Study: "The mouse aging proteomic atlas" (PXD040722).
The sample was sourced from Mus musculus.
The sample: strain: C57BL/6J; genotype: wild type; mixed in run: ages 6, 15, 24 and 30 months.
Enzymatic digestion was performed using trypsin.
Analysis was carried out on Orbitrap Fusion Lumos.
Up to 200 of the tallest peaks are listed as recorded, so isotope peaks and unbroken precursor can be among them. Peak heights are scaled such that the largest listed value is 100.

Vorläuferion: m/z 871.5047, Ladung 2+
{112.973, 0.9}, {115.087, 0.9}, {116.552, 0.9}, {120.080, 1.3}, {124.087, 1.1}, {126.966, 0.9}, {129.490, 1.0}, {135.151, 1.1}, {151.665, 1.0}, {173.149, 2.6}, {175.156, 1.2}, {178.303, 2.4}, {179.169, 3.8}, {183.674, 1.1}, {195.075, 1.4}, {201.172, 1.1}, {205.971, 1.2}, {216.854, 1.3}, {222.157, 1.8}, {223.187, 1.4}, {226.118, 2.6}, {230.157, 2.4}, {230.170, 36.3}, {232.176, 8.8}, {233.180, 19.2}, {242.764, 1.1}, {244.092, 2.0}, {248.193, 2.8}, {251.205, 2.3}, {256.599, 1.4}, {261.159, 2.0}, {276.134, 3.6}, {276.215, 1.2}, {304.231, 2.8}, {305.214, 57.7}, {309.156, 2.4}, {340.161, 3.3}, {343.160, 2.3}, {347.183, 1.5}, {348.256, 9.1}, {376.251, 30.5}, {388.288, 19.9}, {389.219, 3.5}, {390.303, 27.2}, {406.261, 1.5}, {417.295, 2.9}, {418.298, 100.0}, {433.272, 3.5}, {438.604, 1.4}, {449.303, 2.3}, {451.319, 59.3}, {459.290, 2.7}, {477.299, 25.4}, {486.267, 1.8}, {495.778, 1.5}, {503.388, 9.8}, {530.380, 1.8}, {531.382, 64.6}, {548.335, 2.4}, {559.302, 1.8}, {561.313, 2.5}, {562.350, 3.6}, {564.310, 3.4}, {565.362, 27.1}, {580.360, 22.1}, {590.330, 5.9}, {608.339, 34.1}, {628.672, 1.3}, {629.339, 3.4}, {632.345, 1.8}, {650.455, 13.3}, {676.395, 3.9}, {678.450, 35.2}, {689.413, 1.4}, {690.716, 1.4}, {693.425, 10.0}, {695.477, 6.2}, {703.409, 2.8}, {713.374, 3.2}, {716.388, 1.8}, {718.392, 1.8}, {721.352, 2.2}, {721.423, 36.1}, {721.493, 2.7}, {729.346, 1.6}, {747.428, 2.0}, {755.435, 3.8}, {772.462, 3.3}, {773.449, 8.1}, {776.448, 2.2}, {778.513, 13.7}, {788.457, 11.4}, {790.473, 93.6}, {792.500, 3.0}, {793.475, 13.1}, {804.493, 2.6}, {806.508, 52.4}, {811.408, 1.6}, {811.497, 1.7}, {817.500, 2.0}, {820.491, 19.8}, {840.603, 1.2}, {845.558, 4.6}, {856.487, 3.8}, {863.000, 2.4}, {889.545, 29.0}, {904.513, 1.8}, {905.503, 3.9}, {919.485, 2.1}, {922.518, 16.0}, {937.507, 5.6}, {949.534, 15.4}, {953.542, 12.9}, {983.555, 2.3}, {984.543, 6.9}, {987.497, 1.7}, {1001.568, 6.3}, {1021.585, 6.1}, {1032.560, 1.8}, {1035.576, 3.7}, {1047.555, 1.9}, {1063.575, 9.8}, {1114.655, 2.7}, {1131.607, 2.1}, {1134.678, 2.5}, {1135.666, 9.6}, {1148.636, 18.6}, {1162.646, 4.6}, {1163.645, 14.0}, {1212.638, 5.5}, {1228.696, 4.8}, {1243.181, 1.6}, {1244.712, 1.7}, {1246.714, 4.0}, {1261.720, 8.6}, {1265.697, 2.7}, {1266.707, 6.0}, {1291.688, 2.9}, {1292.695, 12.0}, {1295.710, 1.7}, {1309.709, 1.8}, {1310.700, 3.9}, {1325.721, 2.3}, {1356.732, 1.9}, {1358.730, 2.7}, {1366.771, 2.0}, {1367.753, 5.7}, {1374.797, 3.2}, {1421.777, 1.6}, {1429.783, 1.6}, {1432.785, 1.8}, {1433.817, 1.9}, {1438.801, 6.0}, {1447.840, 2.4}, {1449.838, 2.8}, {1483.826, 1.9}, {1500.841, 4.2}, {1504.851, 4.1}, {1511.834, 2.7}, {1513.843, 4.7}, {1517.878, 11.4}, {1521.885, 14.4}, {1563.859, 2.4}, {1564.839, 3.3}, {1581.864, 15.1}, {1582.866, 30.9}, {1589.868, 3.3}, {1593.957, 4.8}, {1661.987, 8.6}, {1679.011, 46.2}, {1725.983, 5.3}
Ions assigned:
135.151 tag reporter
305.214 whole tag
343.160 int. VEN
348.256 a1
376.251 b1
449.303 a2
451.319 y1
459.290 b2-H2O
477.299 b2
562.350 y2-H2O
580.360 y2
590.330 b3-H2O
608.339 b3
693.425 a4
703.409 b4-H2O
721.423 b4
776.448 y4-NH3
792.500 a5
793.475 y4
820.491 b5
904.513 y5-H2O
922.518 y5
949.534 b6
1021.585 y6
1035.576 a7
1063.575 b7
1134.678 y7
1162.646 b8
1265.697 y8
1291.688 b9
Possible peptides:
1. [+304.2071]-ATMLVENVEK[+304.2071] [0.99]
Formula: C64[13C]14H134N14[15N]4O23S; Calculated mass: 1740.9941 Da; Error: +0.4 ppm; Intensity explained: 28%; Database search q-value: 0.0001; Organism: Mus musculus; Neutral mass: 1740.995 Da